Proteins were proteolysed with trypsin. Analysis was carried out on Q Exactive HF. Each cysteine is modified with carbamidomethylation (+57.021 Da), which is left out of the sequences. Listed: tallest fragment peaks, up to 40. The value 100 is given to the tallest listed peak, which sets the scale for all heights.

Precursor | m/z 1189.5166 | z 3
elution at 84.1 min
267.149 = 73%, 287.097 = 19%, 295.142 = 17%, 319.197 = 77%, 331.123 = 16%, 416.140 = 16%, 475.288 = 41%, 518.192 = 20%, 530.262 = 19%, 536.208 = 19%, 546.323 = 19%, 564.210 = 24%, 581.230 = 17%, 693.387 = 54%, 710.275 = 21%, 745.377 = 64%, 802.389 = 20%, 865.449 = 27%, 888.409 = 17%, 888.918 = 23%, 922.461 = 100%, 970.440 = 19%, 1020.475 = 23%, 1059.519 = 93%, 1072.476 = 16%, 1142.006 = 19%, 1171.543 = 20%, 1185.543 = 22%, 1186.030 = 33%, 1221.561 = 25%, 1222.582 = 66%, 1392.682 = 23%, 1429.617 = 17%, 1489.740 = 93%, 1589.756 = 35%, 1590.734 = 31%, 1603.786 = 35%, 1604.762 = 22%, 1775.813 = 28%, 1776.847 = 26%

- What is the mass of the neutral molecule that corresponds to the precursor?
  Result 3565.528 Da; calc: (m/z − 1.00728) × 3.

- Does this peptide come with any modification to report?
  None.

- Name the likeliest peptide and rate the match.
  FFDGNESNNTASGADTYGDNPGLYHGGDFAGVTAK (99%)

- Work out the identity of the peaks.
  y3 (319.197), y5 (475.288), y6 (546.323), y7 (693.387), y9 (865.449), y10 (922.461), y11 (1059.519), y11(2+) (530.262), y12 (1222.582), y14 (1392.682), y15 (1489.740), y15(2+) (745.377), y16 (1603.786), y16(2+) (802.389), y18 (1775.813), y18(2+) (888.409), y20(2+) (1020.475), y23(2+) (1142.006), y24(2+) (1185.543), b2 (295.142), b5 (581.230), b6 (710.275), b5-NH3 (564.210), a2 (267.149), int(DGN) (287.097), int(NES) (331.123), int(DGNE) (416.140), y18(2+)+i (888.918)

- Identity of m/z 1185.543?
  What appears at m/z 1185.543 is y24(2+), namely the last 24 residues (SGADTYGDNPGLYHGGDFAGVTAK), charge 2+.